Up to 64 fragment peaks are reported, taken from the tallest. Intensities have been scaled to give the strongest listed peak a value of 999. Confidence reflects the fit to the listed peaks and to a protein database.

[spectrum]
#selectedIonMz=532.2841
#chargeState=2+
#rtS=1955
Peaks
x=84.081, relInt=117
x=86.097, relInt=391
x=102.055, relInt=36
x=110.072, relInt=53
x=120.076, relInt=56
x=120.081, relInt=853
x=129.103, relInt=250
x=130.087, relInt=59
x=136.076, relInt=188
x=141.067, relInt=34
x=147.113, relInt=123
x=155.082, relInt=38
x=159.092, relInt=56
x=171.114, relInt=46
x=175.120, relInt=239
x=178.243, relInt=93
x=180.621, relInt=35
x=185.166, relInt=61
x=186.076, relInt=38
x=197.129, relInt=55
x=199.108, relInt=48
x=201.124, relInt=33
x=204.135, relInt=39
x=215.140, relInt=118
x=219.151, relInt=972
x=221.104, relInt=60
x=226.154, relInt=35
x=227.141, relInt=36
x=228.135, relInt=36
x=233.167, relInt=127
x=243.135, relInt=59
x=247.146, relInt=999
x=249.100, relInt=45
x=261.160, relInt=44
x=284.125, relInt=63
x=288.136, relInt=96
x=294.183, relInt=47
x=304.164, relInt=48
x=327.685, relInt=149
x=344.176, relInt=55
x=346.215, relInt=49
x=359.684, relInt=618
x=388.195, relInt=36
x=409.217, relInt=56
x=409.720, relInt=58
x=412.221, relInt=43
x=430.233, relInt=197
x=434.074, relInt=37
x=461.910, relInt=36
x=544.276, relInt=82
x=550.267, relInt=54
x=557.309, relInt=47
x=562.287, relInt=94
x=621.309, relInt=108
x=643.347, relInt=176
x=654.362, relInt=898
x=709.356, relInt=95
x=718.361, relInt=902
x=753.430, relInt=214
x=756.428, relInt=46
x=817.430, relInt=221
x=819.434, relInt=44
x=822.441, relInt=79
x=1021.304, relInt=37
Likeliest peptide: FVVPAM(ox)VER 0.99
Modifications: oxidation on M6
Chemical formula: C48H78N12O13S
Theoretical neutral mass: 1062.5532 Da
Precursor error: +0.4 ppm
Share of listed intensity explained: 65%
Cleavages seen: 6 of 8
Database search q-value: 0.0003
Precursor neutral mass: 1062.554 Da
Residues whose order the peaks leave open: F1-V2, M6-V7
Peak labels: E immonium at 102.055, F immonium at 120.081, y1 at 175.120, internal-VP at 197.129, a2 at 219.151, b2 at 247.146, y2 at 304.164, y6-CH4SO++ at 327.685, b3 at 346.215, y6++ at 359.684, y7++ at 409.217, y7++ iso1 at 409.720, y4 at 550.267, y5-CH4SO at 557.309, y5 at 621.309, y6-CH4SO at 654.362, y6 at 718.361, y7-CH4SO at 753.430, y7 at 817.430
Another precursor seems to contribute: GTFLVNPEGK, charge 2, m/z 531.28; its peaks: y1 at 147.113, y2 at 204.135, y4 at 430.233, y5 at 544.276, y6 at 643.347, y7 at 756.428

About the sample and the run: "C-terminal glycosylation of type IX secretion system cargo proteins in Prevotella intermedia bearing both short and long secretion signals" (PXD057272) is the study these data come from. The sample derives from Prevotella intermedia ATCC 25611 = DSM 20706. Digested with trypsin. Mass spectrometer used: Orbitrap Fusion Lumos.